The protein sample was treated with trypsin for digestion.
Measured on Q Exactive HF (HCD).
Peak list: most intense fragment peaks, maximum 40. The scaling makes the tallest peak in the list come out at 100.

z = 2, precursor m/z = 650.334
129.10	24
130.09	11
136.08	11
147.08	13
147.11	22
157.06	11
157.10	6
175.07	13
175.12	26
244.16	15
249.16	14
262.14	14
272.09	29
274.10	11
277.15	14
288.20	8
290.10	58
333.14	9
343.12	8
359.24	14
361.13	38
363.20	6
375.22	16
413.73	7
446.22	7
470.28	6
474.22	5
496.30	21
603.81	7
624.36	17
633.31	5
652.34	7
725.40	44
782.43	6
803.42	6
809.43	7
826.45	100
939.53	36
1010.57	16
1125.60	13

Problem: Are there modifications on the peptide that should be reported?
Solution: No reportable modification.

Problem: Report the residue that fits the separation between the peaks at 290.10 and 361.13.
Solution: Difference 71.03, in line with alanine (A) (residue mass 71.04).

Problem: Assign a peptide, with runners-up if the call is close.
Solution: SSDALTTQHALR (very strong)

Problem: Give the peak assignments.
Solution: 175.12 [y1]; 288.20 [y2]; 359.24 [y3]; 496.30 [y4]; 624.36 [y5]; 725.40 [y6]; 363.20 [y6++]; 826.45 [y7]; 413.73 [y7++]; 939.53 [y8]; 470.28 [y8++]; 1010.57 [y9]; 1125.60 [y10]; 175.07 [b2]; 290.10 [b3]; 361.13 [b4]; 474.22 [b5]; 809.43 [y7-NH3]; 157.06 [b2-H2O]; 272.09 [b3-H2O]; 343.12 [b4-H2O]; 147.08 [a2]; 333.14 [a4]; 446.22 [a5]; 274.10 [internal SDA]

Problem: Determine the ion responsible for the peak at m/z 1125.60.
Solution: The ion y10 gives the peak at m/z 1125.60; it corresponds to the last 10 residues (DALTTQHALR), charge 1+.

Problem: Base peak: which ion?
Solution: You are looking at y7 at m/z 826.45, which corresponds to the last 7 residues (TTQHALR), charge 1+.